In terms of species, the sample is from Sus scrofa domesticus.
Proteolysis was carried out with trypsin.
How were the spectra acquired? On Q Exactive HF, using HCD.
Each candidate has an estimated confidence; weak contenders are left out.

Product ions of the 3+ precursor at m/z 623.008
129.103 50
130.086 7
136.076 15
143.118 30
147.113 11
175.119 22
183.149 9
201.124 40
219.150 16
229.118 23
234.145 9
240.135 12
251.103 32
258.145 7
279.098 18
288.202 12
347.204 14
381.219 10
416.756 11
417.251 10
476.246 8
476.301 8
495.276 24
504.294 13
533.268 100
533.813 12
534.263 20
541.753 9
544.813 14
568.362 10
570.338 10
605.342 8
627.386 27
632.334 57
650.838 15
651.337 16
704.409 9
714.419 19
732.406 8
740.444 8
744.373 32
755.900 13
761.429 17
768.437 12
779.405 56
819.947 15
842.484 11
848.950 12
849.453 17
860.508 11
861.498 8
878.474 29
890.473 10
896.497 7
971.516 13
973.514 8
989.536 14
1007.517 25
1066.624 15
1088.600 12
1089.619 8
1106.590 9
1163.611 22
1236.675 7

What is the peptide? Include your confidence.
1. VEKPLHGVEVFVGETAR (0.99)

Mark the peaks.
y1 175.119
a2 201.124
b2 229.118
EK-H2O internal 240.135
EK internal 258.145
y3 347.204
b7 2+ 381.219
y4 476.246
KPLH internal 476.301
b9 2+ 495.276
PLHGV internal 504.294
y5 533.268
b10 2+ 544.813
y6 632.334
y12 2+ 650.838
y12 2+ isotope 651.337
b6 704.409
y14 2+ 755.900
b7 761.429
y7 779.405
y15 2+ 819.947
b8-H2O 842.484
b8 860.508
y8 878.474
b9-H2O 971.516
b9 989.536
y9 1007.517
b10 1088.600
y10 1106.590
y11 1163.611

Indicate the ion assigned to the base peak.
m/z 533.268 is due to y5, that is, the last 5 residues (GETAR), charge 1+.

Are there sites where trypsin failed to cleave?
No.

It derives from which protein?
Titin (A0A480SN35), residues 6528 to 6544; it is shared, with other genes numbering 18.

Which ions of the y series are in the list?
y1, y3, y4, y5, y6, y7, y8, y9, y10, y11, y12, y14 and y15.